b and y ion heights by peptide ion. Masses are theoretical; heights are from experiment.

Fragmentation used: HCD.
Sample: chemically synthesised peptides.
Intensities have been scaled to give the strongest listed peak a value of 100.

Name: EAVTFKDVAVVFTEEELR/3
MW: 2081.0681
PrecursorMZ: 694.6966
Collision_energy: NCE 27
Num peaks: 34
175.119 7 y1+
201.087 8 b2+
288.203 10 y2+
300.155 4 b3+
388.693 5 y6++
401.203 2 b4+
417.246 7 y3+
445.735 2 b8++
462.227 14 y7++
481.253 9 b9++
511.761 4 y8++
530.787 20 b10++
546.288 26 y4+
548.271 2 b5+
561.295 3 y9++
580.322 10 b11++
646.348 5 y11++
675.331 46 y5+
704.380 4 b13++
767.909 1 y13++
776.378 85 y6+
791.393 4 b7+
890.462 8 b8+
891.967 4 y15++
923.447 100 y7+
941.501 3 y16++
961.499 41 b9+
1022.515 33 y8+
1060.567 54 b10+
1121.584 5 y9+
1159.636 19 b11+
1192.621 2 y10+
1306.704 2 b12+
1406.716 1 y12+

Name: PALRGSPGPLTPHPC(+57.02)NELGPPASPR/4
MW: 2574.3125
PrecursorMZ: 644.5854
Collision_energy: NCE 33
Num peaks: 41
169.097 6 b2+
175.119 8 y1+
264.150 15 y5++
272.172 5 y2+
291.672 3 b6++
312.677 57 y6++
340.198 2 b7++
341.188 3 y7++
359.204 3 y3+
368.709 6 b8++
417.235 7 b9++
430.241 10 y4+
438.282 1 b4+
473.777 9 b10++
524.301 5 b11++
527.294 100 y5+
551.616 7 b16+++
582.336 11 b6+
594.630 12 b17+++
624.346 33 y6+
632.325 2 b18+++
641.357 13 b13++
647.814 8 y12++
681.368 52 y7+
713.353 2 y21+++
716.344 4 y13++
736.410 25 b8+
764.870 5 y14++
769.898 11 b15++
794.452 6 y8+
815.394 5 y15++
826.761 4 y24+++
826.920 12 b16++
891.441 42 b17++
920.462 3 y17++
947.983 7 b18++
948.973 8 y18++
976.494 33 b19++
1047.595 6 b11+
1281.706 10 b13+
1294.621 5 y12+

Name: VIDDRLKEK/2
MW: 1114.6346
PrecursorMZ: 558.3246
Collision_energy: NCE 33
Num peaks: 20
147.113 27 y1+
213.160 19 b2+
276.155 18 y2+
328.187 5 b3+
337.221 4 y5++
394.735 27 y6++
404.250 3 y3+
420.751 1 b7++
452.248 10 y7++
485.272 14 b8++
508.790 33 y8++
517.334 2 y4+
599.315 8 b5+
673.436 13 y5+
712.399 5 b6+
788.462 20 y6+
840.494 41 b7+
903.489 100 y7+
969.536 32 b8+
1016.573 24 y8+

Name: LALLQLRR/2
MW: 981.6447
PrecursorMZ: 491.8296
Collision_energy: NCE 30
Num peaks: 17
175.119 100 y1+
185.128 77 b2+
286.685 5 y4++
298.213 53 b3+
331.220 8 y2+
343.227 20 y5++
399.769 55 y6++
411.297 9 b4+
435.288 43 y7++
444.304 10 y3+
539.355 7 b5+
572.363 25 y4+
652.439 3 b6+
685.447 22 y5+
798.531 12 y6+
808.540 56 b7+
869.568 6 y7+

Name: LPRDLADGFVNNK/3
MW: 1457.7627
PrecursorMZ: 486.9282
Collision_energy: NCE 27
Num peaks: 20
131.081 6 y2++
147.113 48 y1+
211.144 14 b2+
237.637 13 y4++
241.640 8 b4++
261.156 13 y2+
311.171 14 y5++
339.682 11 y6++
375.199 49 y3+
391.214 14 b7++
419.725 12 b8++
474.267 83 y4+
595.356 27 b5+
621.336 31 y5+
666.393 26 b6+
673.347 100 y12++
678.357 28 y6+
781.420 20 b7+
793.384 35 y7+
838.442 30 b8+

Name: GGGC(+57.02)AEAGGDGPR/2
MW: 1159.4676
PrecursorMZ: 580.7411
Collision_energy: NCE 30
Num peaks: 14
175.119 5 y1+
272.172 85 y2+
329.193 55 y3+
332.102 21 b4+
403.139 24 b5+
444.220 4 y4+
495.209 8 y10++
501.242 13 y5+
532.182 8 b6+
558.263 80 y6+
603.219 7 b7+
629.300 100 y7+
758.343 85 y8+
829.380 79 y9+

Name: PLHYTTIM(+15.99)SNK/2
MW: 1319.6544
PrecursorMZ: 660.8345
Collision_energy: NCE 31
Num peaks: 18
147.113 16 y1+
211.144 9 b2+
261.156 7 y2+
348.203 39 b3+
495.223 10 y4+
511.266 11 b4+
555.766 100 y9++
608.307 7 y5+
612.308 14 y10++
612.314 14 b5+
709.355 11 y6+
713.362 7 b6+
810.403 35 y7+
826.446 5 b7+
973.466 58 y8+
973.481 58 b8+
1110.525 17 y9+
1223.609 1 y10+

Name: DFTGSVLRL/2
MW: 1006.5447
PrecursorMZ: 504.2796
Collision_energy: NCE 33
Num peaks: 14
132.102 7 y1+
263.103 29 b2+
288.203 8 y2+
364.150 7 b3+
373.232 1 y7++
401.287 14 y3+
421.172 1 b4+
438.732 3 b8++
500.355 14 y4+
587.388 26 y5+
644.409 71 y6+
745.457 100 y7+
876.457 1 b8+
892.525 1 y8+

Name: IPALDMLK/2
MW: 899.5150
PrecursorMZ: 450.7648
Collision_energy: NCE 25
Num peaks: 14
147.113 2 y1+
211.144 3 b2+
260.197 1 y2+
282.181 1 b3+
345.696 1 y6++
391.237 2 y3+
394.223 100 y7++
395.265 1 b4+
506.264 1 y4+
510.292 1 b5+
619.348 4 y5+
641.333 2 b6+
690.385 13 y6+
787.438 23 y7+

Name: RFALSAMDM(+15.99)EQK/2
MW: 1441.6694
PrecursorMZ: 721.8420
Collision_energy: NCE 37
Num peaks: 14
147.113 29 y1+
275.171 12 y2+
304.177 2 b2+
375.214 6 b3+
404.214 2 y3+
446.721 2 b8++
488.298 12 b4+
551.249 6 y4+
575.330 13 b5+
646.367 33 b6+
777.408 25 b7+
892.435 100 b8+
1039.470 5 b9+
1168.513 7 b10+

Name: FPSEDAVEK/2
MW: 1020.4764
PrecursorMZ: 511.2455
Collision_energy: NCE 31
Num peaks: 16
147.113 8 y1+
245.128 8 b2+
276.155 8 y2+
332.160 1 b3+
375.224 3 y3+
389.185 1 y7++
437.711 100 y8++
446.261 7 y4+
461.203 1 b4+
561.288 7 y5+
576.230 1 b5+
647.267 2 b6+
690.330 9 y6+
746.336 2 b7+
777.362 53 y7+
874.415 23 y8+

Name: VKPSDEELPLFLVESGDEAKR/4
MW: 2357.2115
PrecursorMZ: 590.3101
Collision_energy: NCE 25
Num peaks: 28
175.119 5 y1+
228.171 6 b2+
328.666 2 b6++
374.251 2 y3+
381.691 4 y7++
393.187 7 b7++
417.551 3 y11+++
446.212 9 y8++
449.729 6 b8++
487.596 78 y13+++
495.746 21 y9++
498.256 4 b9++
525.291 5 y14+++
552.288 21 y10++
554.798 2 b10++
618.321 2 y5+
625.822 32 y11++
628.332 6 b11++
675.342 3 y6+
682.364 13 y12++
711.023 11 y19+++
730.891 100 y13++
785.368 26 b7+
787.433 6 y14++
891.417 5 y8+
898.452 24 b8+
990.485 5 y9+
1108.589 3 b10+